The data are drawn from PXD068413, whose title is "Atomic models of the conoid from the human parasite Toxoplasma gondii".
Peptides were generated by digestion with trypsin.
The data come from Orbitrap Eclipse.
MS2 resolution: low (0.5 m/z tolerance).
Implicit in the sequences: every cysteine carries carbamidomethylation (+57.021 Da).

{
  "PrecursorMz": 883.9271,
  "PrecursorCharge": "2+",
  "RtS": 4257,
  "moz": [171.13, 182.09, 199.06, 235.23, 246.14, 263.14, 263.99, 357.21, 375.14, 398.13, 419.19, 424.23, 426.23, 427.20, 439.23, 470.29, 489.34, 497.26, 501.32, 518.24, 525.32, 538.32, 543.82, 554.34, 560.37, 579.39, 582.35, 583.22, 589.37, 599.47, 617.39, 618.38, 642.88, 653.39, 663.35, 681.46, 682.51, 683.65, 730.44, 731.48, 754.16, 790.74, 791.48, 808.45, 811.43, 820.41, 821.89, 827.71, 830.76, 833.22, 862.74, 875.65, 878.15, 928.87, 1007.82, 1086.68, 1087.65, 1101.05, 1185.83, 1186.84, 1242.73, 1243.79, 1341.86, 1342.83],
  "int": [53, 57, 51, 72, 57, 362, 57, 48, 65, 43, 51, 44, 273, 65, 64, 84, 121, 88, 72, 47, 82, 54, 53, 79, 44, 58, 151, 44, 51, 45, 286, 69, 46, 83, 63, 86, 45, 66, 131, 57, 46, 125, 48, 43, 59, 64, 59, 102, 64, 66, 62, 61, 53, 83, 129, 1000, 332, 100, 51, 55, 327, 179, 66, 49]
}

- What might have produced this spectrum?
  DM[+15.9949]YVGVPCVIGAGGVEK
Posterior probability: 99%
Alternatives: none found

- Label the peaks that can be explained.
  a2 235.23; b2-NH3 246.14; b2 263.14; a3 398.13; b3 426.23; b3 isotope 427.20; y5 489.34; a4 497.26; b4 525.32; a5 554.34; y6 560.37; b5 582.35; b5 isotope 583.22; y7-H2O 599.47; y7 617.39; y7 isotope 618.38; a6 653.39; b6-H2O 663.35; b6 681.46; b6 isotope 682.51; y8 730.44; y8 isotope 731.48; y11 1086.68; y11 isotope 1087.65; y12 1185.83; y13 1242.73; y13 isotope 1243.79; y14 1341.86; y14 isotope 1342.83

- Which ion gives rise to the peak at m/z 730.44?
  m/z 730.44 is identified as y8, representing the last 8 residues (IGAGGVEK), charge 1+.

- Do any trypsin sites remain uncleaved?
  No missed cleavages.

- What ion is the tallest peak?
  m/z 1086.68 is assigned as y11, that is, the last 11 residues (PCVIGAGGVEK), charge 1+.

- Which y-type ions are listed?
  y5, y6, y7, y8, y11, y12, y13 and y14.